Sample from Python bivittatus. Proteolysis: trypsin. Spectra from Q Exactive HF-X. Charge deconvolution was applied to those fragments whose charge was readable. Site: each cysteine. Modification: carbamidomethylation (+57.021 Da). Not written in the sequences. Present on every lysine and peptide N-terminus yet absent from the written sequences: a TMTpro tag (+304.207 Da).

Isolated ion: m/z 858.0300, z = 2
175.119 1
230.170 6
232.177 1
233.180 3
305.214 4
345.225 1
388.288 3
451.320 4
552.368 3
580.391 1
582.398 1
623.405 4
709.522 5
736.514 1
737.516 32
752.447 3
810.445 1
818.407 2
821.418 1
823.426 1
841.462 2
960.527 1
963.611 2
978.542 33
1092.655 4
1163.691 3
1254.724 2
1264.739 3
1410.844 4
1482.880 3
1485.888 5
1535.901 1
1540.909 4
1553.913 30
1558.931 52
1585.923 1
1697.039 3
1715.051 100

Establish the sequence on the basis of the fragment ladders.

The precursor at m/z 858.0300 with charge 2+ has a neutral mass of 1714.045 Da.

y series, read from the C-terminus, beginning at water plus a proton (19.018):
y1 451.320: +432.302 = K(+304.21)
y2 552.368: +101.048 = T
y3 623.405: +71.037 = A
y4 752.447: +129.042 = E
y6 978.542: +226.095 = a mass that would fit E + P
The last y ion falls 736.51 short of MH+, which corresponds to K(+304.21) with the terminal +304.21

b fragments, read from the N-terminus, starting with one proton (1.007):
b1 737.516: +736.509 = K(+304.21) with the terminal +304.21
b3 963.611: +226.095 = a mass that would fit E + P
b4 1092.655: +129.044 = E
b5 1163.691: +71.036 = A
b6 1264.739: +101.048 = T
Gap between the last b ion and the whole peptide (MH+, less water): 432.30 = K(+304.21)

These singly charged ions give only part of the sequence: K[gap 226.095]EATK.

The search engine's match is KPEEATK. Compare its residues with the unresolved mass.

Gap 226.095 -> PE (226.095)
Whole peptide: calculated 1714.045 Da, measured 1714.045.

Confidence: very strong
Fragment assignments:
cleaved tag 305.214
y1 451.320
y2 552.368
y3 623.405
a1 709.522
b1 737.516
y4 752.447
y6-H2O 960.527
b3 963.611
y6 978.542
b4 1092.655
b5 1163.691
b6 1264.739
precursor 1715.051